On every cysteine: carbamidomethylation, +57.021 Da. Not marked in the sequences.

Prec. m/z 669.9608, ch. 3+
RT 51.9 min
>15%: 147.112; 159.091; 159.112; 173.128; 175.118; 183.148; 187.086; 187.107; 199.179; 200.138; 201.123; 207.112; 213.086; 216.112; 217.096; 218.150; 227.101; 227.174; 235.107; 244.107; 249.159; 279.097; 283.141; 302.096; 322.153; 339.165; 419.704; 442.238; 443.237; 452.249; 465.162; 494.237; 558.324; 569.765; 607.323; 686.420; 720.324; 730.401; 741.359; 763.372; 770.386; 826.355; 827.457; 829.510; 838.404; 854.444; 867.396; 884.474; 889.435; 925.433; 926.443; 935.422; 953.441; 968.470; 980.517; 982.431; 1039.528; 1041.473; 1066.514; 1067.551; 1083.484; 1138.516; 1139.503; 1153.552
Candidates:
1. FSGWYDADLS(fo)PAGHEEAK (35%)
Fragment annotation:
147.112	y_1
159.091	imm. W
200.138	y_2-H2O
201.123	y_2-NH3
207.112	a_2
217.096	b_2-H2O
218.150	y_2
235.107	b_2
302.096	internal DAD
419.704	y_8++
465.162	internal YDAD
741.359	y_7
838.404	y_8
935.422	y_9-H2O
953.441	y_9
1066.514	y_10

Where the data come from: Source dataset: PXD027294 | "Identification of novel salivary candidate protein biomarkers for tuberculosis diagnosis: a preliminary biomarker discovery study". The sample was obtained from Homo sapiens. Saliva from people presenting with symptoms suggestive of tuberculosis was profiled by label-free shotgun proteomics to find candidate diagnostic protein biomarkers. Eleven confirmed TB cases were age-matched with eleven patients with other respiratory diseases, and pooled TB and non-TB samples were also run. Salivary proteins methanol/chloroform precipitated, FASP trypsin digestion, C18 desalting; nanoLC C18 (60 min 6-40% acetonitrile gradient) on Q Exactive Orbitrap, top-10 data-dependent acquisition, positive mode. Sample conditions: material: saliva. The proteins had been digested by trypsin. Fragmentation by HCD; spectra measured on Q Exactive.